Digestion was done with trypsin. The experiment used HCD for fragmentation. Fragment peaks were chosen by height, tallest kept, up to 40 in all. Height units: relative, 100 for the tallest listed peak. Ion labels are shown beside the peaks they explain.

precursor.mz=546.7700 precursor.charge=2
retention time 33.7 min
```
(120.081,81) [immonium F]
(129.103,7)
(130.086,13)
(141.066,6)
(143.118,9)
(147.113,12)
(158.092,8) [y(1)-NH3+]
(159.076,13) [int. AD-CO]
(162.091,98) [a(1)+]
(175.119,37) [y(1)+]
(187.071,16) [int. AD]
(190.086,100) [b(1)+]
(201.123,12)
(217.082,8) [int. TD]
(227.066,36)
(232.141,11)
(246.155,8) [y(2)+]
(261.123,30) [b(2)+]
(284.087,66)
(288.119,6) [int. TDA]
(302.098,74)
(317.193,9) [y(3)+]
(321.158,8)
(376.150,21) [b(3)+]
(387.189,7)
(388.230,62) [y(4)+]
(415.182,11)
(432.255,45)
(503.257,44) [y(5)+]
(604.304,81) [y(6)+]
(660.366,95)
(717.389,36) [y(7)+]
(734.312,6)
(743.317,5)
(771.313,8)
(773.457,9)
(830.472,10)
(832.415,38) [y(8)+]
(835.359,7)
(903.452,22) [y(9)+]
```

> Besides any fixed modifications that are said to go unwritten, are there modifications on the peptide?
Yep: acetylation on the N-terminus.

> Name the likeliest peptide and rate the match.
1. [Acetyl]-FADLTDAAAR	99%